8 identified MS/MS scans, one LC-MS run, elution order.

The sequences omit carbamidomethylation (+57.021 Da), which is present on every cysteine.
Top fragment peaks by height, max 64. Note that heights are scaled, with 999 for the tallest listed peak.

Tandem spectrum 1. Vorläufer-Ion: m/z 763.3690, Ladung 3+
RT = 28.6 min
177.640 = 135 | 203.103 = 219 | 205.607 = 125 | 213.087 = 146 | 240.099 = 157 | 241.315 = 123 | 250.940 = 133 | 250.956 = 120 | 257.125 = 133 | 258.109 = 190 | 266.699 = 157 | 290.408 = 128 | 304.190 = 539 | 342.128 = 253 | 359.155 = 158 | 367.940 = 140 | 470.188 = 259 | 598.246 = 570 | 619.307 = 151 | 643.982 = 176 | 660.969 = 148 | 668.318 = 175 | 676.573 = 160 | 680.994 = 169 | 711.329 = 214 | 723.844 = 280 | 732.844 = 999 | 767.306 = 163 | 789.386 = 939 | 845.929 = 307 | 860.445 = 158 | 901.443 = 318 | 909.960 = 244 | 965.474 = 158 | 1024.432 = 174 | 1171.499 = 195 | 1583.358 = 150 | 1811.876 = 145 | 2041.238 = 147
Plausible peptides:
  [Gln->pyro-Glu]-QTEQQLIESNHHLQQSEQK (firm, 99%)
Annotated peaks: {"y5+": 619.307, "y7+": 860.445, "y11++": 668.318, "y12++": 732.844, "y13++": 789.386, "y14++": 845.929, "y15++": 909.960, "b2+": 213.087, "b3+": 342.128, "b4+": 470.188, "b5+": 598.246, "b6+": 711.329, "y12-H2O++": 723.844, "y15-NH3++": 901.443, "y16-NH3++": 965.474, "internal EQ-H2O": 240.099, "internal QQ": 257.125, "internal EQ": 258.109, "internal TEQ": 359.155}

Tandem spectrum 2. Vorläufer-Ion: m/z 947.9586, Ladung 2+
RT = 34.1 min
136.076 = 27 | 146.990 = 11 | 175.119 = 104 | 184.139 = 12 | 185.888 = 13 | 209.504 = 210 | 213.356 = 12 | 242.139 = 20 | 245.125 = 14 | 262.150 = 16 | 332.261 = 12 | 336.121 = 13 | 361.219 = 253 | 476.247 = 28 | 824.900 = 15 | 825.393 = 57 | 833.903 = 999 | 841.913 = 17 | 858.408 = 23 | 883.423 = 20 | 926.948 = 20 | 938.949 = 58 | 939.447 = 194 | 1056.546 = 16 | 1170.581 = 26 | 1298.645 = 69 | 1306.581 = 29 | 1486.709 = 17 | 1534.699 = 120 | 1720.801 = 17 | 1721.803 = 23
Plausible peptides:
  IDYGMGANVVNREDVSR (good, 90%)
Annotated peaks: {"y1+": 175.119, "y2+": 262.150, "y3+": 361.219, "y4+": 476.247, "y15++": 833.903, "b14+": 1534.699, "b16+": 1720.801, "y2-NH3+": 245.125, "y7-NH3+": 858.408, "y9-NH3+": 1056.546, "y10-NH3+": 1170.581, "y12-NH3+": 1298.645, "y14-NH3+": 1486.709, "y15-H2O++": 824.900, "y15-NH3++": 825.393, "precursor-H2O++": 938.949, "precursor-NH3++": 939.447, "internal DYG": 336.121, "imm(Y)": 136.076, "b16+ isotope": 1721.803}

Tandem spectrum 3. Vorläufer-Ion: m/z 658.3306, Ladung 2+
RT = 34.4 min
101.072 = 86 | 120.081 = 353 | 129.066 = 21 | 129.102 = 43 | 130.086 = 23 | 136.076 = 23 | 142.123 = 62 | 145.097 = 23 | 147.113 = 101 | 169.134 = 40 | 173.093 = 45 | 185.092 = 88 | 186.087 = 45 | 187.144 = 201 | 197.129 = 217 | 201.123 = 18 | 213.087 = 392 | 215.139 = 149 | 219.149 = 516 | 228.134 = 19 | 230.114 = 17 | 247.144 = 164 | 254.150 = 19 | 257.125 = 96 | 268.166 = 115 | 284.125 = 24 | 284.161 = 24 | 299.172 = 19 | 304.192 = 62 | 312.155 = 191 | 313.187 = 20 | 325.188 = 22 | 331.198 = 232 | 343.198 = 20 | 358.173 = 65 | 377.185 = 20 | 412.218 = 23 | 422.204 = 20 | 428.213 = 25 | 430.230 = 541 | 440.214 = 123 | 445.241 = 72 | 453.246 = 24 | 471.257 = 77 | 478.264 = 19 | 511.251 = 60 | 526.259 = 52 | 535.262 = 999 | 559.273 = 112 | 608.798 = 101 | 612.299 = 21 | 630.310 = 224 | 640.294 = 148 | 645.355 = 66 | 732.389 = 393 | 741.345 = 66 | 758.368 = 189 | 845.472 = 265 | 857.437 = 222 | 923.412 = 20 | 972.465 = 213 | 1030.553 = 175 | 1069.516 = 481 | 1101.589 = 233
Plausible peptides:
  VFPDVQAEPGEK (firm, 99%)
Annotated peaks: {"y1+": 147.113, "y4+": 430.230, "y5+": 559.273, "y6+": 630.310, "y7+": 758.368, "y8+": 857.437, "y9+": 972.465, "y10+": 1069.516, "y10++": 535.262, "y11++": 608.798, "b2+": 247.144, "y1-H2O+": 129.102, "y1-NH3+": 130.086, "y4-H2O+": 412.218, "y6-H2O+": 612.299, "y7-NH3+": 741.345, "y10-H2O++": 526.259, "a2+": 219.149, "internal PD-CO": 185.092, "internal PD": 213.087, "internal VQ": 228.134, "internal EPG": 284.125, "internal VQA": 299.172, "internal PDV": 312.155, "internal VQAE": 428.213, "internal PDVQ": 440.214, "internal PDVQA": 511.251, "internal PDVQAE": 640.294, "imm(Q)": 101.072, "imm(F)": 120.081}

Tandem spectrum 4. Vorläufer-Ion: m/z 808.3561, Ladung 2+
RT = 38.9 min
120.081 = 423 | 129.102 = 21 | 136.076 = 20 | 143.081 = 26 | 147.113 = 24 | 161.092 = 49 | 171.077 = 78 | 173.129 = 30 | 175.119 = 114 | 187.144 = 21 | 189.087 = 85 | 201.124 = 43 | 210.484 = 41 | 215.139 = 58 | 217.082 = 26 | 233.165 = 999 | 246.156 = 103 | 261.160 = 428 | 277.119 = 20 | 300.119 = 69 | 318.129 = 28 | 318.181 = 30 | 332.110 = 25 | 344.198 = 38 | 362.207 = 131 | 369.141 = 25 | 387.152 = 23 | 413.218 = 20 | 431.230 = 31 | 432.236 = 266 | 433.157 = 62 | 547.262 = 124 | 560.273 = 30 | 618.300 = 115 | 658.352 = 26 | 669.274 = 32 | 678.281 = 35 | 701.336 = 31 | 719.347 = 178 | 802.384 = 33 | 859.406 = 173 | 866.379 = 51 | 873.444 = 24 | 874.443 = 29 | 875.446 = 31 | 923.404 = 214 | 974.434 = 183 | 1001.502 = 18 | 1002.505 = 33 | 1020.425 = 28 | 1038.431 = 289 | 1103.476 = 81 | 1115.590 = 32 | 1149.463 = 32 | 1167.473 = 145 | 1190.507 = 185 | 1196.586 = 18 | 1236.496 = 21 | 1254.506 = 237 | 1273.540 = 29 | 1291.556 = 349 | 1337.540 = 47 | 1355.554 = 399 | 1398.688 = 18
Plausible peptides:
  FITSEDGM[Oxidation]TADWAR (firm, 99%)
Annotated peaks: {"y1+": 175.119, "y2+": 246.156, "y3+": 432.236, "y4+": 547.262, "y5+": 618.300, "y6+": 719.347, "y7+": 866.379, "y8+": 923.404, "y9+": 1038.431, "y10+": 1167.473, "y11+": 1254.506, "y12+": 1355.554, "y12++": 678.281, "b2+": 261.160, "b3+": 362.207, "y6-H2O+": 701.336, "y7-CH4SO+": 802.384, "y8-CH4SO+": 859.406, "y9-CH4SO+": 974.434, "y9-H2O+": 1020.425, "y10-CH4SO+": 1103.476, "y10-H2O+": 1149.463, "y11-CH4SO+": 1190.507, "y11-H2O+": 1236.496, "y12-CH4SO+": 1291.556, "y12-H2O+": 1337.540, "y12-H2O++": 669.274, "b3-H2O+": 344.198, "b4-H2O+": 431.230, "b5-H2O+": 560.273, "a2+": 233.165, "internal TS-CO": 161.092, "internal TS-H2O": 171.077, "internal IT-CO": 187.144, "internal TS": 189.087, "internal IT": 215.139, "internal SE": 217.082, "internal TSE-H2O": 300.119, "internal TSE": 318.129, "internal SED": 332.110, "internal TSED": 433.157, "imm(F)": 120.081}

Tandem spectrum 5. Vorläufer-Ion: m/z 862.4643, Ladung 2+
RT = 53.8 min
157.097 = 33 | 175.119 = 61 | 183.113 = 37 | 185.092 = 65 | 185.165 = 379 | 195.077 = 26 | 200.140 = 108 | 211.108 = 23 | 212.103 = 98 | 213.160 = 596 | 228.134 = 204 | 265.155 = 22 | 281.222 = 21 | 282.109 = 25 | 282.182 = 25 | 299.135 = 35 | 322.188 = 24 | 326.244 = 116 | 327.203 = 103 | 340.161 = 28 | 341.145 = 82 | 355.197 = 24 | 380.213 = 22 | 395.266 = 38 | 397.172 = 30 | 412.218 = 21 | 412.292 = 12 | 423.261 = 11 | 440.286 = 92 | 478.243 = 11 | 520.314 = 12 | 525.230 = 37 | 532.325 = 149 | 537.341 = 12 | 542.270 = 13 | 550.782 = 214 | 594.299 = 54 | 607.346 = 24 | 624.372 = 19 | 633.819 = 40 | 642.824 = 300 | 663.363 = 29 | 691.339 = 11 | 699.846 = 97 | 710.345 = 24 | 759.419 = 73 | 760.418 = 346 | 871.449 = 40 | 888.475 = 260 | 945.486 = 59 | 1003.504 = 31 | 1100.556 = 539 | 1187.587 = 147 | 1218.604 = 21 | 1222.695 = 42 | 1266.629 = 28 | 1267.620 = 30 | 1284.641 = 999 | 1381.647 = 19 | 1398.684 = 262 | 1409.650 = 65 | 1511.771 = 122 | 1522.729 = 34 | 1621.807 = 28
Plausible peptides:
  IVINPSPDQPMPLFR (firm, 99%)
Annotated peaks: {"y1+": 175.119, "y2+": 322.188, "y4+": 532.325, "y5+": 663.363, "y6+": 760.418, "y7+": 888.475, "y8+": 1003.504, "y9+": 1100.556, "y9++": 550.782, "y10+": 1187.587, "y10++": 594.299, "y11+": 1284.641, "y11++": 642.824, "y12+": 1398.684, "y12++": 699.846, "y13+": 1511.771, "b2+": 213.160, "b3+": 326.244, "b4+": 440.286, "b5+": 537.341, "b6+": 624.372, "y7-NH3+": 871.449, "y9-NH3++": 542.270, "y11-H2O+": 1266.629, "y11-NH3+": 1267.620, "y11-H2O++": 633.819, "y12-NH3+": 1381.647, "y12-NH3++": 691.339, "b4-NH3+": 423.261, "b5-NH3+": 520.314, "b6-NH3+": 607.346, "a2+": 185.165, "a4+": 412.292, "internal PS-CO": 157.097, "internal PS": 185.092, "internal IN-CO": 200.140, "internal NP": 212.103, "internal IN": 228.134, "internal NPS": 299.135, "internal VIN": 327.203, "internal PDQ": 341.145, "internal PSPD": 397.172, "internal INPS": 412.218, "internal PSPDQ": 525.230}

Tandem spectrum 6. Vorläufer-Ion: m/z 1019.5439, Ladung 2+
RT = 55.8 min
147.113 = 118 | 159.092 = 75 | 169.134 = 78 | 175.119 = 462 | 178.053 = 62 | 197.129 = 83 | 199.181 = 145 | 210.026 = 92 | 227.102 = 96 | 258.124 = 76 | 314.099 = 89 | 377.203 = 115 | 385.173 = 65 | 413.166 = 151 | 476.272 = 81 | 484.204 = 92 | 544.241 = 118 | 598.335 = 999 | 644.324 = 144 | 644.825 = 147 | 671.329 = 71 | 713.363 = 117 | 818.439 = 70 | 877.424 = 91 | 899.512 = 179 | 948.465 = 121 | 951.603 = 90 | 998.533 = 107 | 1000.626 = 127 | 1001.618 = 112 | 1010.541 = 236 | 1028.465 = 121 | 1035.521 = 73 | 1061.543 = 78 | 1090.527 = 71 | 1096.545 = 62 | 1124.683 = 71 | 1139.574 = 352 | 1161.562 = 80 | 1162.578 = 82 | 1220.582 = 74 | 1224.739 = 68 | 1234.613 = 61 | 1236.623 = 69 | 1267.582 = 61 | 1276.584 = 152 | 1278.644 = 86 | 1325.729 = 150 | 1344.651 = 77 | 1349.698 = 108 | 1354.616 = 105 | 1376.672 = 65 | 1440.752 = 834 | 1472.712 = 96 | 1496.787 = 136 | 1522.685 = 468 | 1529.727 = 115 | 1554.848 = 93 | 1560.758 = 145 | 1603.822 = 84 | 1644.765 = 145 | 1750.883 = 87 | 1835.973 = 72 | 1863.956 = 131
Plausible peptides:
  LISMNLARPSLEDYFIR (good, 90%)
Annotated peaks: {"y1+": 175.119, "y4+": 598.335, "y5+": 713.363, "y9+": 1139.574, "b8+": 899.512, "b12+": 1325.729, "b13+": 1440.752, "b14+": 1603.822, "b15+": 1750.883, "b16+": 1863.956, "y10-NH3+": 1278.644, "a2+": 199.181, "a16+": 1835.973, "precursor-H2O++": 1010.541}

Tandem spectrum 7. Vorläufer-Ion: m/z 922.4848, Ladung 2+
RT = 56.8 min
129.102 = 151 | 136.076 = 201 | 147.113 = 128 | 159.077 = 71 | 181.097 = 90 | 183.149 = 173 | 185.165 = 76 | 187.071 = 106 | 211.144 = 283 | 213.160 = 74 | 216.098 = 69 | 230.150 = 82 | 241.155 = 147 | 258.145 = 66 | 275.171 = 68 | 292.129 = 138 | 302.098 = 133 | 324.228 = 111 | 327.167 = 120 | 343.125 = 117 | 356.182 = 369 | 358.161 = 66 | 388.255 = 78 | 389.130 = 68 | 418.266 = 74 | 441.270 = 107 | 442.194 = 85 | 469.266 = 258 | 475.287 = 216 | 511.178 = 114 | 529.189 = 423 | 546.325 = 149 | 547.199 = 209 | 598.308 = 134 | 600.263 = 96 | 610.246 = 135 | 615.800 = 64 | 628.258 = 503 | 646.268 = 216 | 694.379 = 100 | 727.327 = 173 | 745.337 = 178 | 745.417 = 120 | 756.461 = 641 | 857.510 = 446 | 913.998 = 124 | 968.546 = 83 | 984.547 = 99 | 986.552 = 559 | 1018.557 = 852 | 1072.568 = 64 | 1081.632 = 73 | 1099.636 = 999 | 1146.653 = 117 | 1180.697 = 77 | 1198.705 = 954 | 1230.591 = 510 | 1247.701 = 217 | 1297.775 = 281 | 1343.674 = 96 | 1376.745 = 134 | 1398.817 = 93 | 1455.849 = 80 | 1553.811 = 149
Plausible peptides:
  DADSGTVVLETPLASLQK (firm, 99%)
Annotated peaks: {"y1+": 147.113, "y2+": 275.171, "y3+": 388.255, "y4+": 475.287, "y5+": 546.325, "y7+": 756.461, "y8+": 857.510, "y9+": 986.552, "y10+": 1099.636, "y11+": 1198.705, "y12+": 1297.775, "y13+": 1398.817, "y14+": 1455.849, "b2+": 187.071, "b3+": 302.098, "b4+": 389.130, "b6+": 547.199, "b7+": 646.268, "b8+": 745.337, "y1-H2O+": 129.102, "y2-NH3+": 258.145, "y9-H2O+": 968.546, "y10-H2O+": 1081.632, "y11-H2O+": 1180.697, "b6-H2O+": 529.189, "b7-H2O+": 628.258, "b8-H2O+": 727.327, "a2+": 159.077, "internal PL-CO": 183.149, "internal VL-CO": 185.165, "internal PL": 211.144, "internal VL": 213.160, "internal VVLE": 441.270}

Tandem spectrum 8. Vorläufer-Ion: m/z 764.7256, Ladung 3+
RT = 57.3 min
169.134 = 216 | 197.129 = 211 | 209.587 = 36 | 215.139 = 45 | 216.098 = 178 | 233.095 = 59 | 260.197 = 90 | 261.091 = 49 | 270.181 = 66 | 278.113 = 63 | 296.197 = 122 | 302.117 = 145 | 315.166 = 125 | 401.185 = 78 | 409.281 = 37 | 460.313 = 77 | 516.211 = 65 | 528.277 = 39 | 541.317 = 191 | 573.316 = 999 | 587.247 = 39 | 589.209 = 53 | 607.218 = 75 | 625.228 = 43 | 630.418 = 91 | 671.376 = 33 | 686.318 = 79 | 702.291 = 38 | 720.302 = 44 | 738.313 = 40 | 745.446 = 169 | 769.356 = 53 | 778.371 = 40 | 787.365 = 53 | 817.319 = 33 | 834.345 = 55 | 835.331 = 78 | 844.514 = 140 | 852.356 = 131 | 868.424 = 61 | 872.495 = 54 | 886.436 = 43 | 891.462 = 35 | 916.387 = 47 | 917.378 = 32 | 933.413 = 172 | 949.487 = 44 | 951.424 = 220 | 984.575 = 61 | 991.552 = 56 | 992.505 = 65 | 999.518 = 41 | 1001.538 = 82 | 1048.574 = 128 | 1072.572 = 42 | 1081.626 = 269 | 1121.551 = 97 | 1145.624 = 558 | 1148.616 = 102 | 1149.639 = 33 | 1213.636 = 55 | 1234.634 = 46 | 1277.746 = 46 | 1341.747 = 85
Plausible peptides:
  EMYNSLNVPVPGM[Oxidation]VDAVTVLK (firm, 99%)
Annotated peaks: {"y2+": 260.197, "y4+": 460.313, "y6+": 630.418, "y7+": 745.446, "y8+": 844.514, "y9+": 991.552, "y10+": 1048.574, "y11+": 1145.624, "y11++": 573.316, "y13+": 1341.747, "y13++": 671.376, "b2+": 261.091, "b5+": 625.228, "b6+": 738.313, "b7+": 852.356, "b8+": 951.424, "y10-CH4SO+": 984.575, "y11-CH4SO+": 1081.626, "y11-CH4SO++": 541.317, "y13-CH4SO+": 1277.746, "b5-H2O+": 607.218, "b6-H2O+": 720.302, "b7-H2O+": 834.345, "b7-NH3+": 835.331, "b8-H2O+": 933.413, "a2+": 233.095, "internal VP-CO": 169.134, "internal VP": 197.129, "internal YN": 278.113, "internal VPV": 296.197, "internal PGM[Oxidation]": 302.117, "internal NSL": 315.166, "internal VPGM[Oxidation]": 401.185, "internal PGM[Oxidation]VD": 516.211, "internal PGM[Oxidation]VDA": 587.247}

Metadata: The material is from Synechocystis sp. PCC 6803 substr. GT-I. The sample: strain: PCC 6803 substrain GT-I; material: cells; medium: BG-11; setting: turbidostat photobioreactor, artificial day-night light regime, 7% CO2. The digestion used trypsin. MS/MS on Q Exactive HF, fragmentation by HCD.